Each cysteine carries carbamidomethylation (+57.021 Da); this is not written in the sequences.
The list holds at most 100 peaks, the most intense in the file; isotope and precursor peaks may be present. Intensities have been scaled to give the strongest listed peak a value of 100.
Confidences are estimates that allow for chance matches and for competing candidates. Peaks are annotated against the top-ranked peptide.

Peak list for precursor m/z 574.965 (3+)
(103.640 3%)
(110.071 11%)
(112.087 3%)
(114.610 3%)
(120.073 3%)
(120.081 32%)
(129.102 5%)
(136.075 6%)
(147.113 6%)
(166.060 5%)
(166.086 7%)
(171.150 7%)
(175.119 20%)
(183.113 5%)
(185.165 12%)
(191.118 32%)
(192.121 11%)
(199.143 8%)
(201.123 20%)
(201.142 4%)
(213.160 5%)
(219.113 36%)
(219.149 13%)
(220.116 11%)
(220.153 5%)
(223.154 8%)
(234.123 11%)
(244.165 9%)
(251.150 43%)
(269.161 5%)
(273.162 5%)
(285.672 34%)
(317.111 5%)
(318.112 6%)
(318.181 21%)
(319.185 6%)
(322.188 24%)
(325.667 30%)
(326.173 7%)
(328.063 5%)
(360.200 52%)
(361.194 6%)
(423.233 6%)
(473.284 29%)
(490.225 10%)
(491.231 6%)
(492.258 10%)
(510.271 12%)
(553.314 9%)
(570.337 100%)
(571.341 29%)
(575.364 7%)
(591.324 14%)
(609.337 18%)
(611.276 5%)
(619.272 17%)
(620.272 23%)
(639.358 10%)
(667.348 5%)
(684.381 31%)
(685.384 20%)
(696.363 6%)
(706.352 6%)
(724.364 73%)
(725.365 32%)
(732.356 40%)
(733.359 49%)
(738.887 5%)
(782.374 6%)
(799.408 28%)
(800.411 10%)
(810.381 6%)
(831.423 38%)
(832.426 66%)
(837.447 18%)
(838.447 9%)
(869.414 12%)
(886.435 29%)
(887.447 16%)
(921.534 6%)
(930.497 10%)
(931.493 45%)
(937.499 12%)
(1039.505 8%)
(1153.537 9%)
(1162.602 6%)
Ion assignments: imm H = 110.071; imm R-17 = 112.087; y1 = 175.119; internal LS-18 = 183.113; internal LS = 201.123; a2 = 223.154; b2 = 251.150; y5(2+) = 285.672; internal SDN = 317.111; b3 = 322.188; y3 = 360.200; b4 = 423.233; y4 = 473.284; b5-18 = 492.258; b5 = 510.271; y5-17 = 553.314; y5 = 570.337; y5 iso1 = 571.341; b6-18 = 591.324; b6 = 609.337; y6-17 = 667.348; y6 = 684.381; y6 iso1 = 685.384; b7-18 = 706.352; b7 = 724.364; b7 iso1 = 725.365; y7-17 = 782.374; y7 = 799.408; y7 iso1 = 800.411; b8 = 837.447; b8 iso1 = 838.447; y8-17 = 869.414; y8 = 886.435; b10 = 1039.505
Interpretation: LHATSVDLSDNPLGQR
Probability correct: 99%
Competing matches: -
Modified residues: none | Theoretical neutral mass: 1721.8697 Da | Matched intensity: 51% | Cleavages seen: 13 of 15 | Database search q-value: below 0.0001 | Precursor neutral mass: 1721.873 Da | Residues the ladder does not order: L1-H2, G14-Q15
Probably mixed in: AFVVLEEGER (2+, m/z 574.80): b2 = 219.113; b3 = 318.181; y4 = 490.225; y5 = 619.272; y6 = 732.356; y7 = 831.423; y8 = 930.497

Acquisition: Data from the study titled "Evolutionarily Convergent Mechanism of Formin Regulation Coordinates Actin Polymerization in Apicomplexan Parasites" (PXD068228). Species sampled: Toxoplasma gondii ME49. Sample details: strain: ME49; extract: in-gel tryptic digest. Protease: trypsin. Note that the instrument was Orbitrap Eclipse.